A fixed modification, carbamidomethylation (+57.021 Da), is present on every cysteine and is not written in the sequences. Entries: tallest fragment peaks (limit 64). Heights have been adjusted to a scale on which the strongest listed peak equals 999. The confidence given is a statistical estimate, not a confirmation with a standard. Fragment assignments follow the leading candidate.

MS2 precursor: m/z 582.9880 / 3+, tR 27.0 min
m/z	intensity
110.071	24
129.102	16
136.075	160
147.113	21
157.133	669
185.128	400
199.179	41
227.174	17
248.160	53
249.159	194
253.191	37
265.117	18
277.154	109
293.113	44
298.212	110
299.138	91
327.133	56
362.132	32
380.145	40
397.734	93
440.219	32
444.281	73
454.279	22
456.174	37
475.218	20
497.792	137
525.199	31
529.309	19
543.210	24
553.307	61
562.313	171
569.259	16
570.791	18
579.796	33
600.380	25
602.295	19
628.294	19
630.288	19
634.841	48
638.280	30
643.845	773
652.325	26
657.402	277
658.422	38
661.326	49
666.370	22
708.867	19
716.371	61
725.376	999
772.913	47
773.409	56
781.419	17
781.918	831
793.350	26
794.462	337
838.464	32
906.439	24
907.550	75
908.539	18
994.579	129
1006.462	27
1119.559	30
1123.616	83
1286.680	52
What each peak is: y1 147.113, y2 248.160, y4 444.281, y5 600.380, y6 657.402, y7 794.462, y7++ 397.734, y8 907.550, y8++ 454.279, y9 994.579, y9++ 497.792, y10 1123.616, y10++ 562.313, y11 1286.680, y11++ 643.845, y12++ 725.376, y13++ 781.918, y14++ 838.464, b2 185.128, b3 298.212, y1-H2O 129.102, y10-H2O++ 553.307, y11-H2O++ 634.841, y12-H2O++ 716.371, y13-H2O++ 772.913, y13-NH3++ 773.409, a2 157.133, internal LL-CO 199.179, internal LL 227.174, internal LY-CO 249.159, internal YE-CO 265.117, internal LY 277.154, internal YE 293.113, internal YY-CO 299.138, internal YY 327.133, internal YES-H2O 362.132, internal YES 380.145, internal LYY 440.219, internal YYE 456.174, internal YYES 543.210, internal LYYE 569.259, imm H 110.071, imm Y 136.075
Leading candidate: ALLYYESIHGRPVTK
Estimated confidence: secure
Modified residues: none
Chemical formula: C81H127N21O22
Calculated monoisotopic mass: 1745.9465 Da
Error: -2.4 ppm
Explained intensity: 92%
Measured neutral mass: 1745.942 Da

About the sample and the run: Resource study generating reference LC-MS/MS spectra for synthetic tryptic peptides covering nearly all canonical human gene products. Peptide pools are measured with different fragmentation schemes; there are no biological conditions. Sample conditions: run type: standard. Fragmentation | HCD. Sample: chemically synthesised peptides.